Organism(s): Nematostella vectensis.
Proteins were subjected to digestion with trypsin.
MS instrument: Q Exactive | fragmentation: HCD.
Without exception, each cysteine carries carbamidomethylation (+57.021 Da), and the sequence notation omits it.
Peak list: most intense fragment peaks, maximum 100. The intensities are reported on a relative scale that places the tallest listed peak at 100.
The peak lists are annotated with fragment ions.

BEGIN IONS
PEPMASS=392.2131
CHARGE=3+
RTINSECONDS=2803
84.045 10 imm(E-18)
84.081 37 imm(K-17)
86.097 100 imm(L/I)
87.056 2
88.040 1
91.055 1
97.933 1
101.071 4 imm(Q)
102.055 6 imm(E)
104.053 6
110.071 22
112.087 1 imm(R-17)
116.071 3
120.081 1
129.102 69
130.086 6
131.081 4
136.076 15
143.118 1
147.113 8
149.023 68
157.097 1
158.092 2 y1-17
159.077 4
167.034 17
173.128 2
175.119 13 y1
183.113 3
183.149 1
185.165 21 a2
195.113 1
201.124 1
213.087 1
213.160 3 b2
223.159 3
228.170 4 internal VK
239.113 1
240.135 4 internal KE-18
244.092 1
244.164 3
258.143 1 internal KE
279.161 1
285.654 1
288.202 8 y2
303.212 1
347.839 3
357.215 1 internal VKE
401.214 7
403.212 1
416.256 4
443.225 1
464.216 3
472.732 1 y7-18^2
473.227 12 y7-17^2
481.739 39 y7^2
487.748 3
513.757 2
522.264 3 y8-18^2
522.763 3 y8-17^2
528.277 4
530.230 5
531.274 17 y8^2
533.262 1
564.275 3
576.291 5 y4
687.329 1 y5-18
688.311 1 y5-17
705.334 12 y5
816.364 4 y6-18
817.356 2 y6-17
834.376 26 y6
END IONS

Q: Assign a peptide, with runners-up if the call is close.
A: LVKEECQLR - 99%

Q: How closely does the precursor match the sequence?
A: The deviation from the calculated m/z of 392.2131 is -0.1 ppm.

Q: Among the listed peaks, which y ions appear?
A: y1, y2, y4, y5, y6, y7 and y8.

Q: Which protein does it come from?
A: Uncharacterized protein (NEMVEDRAFT_v1g50857, A7SRZ4), residues 36 to 44.

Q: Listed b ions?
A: b2.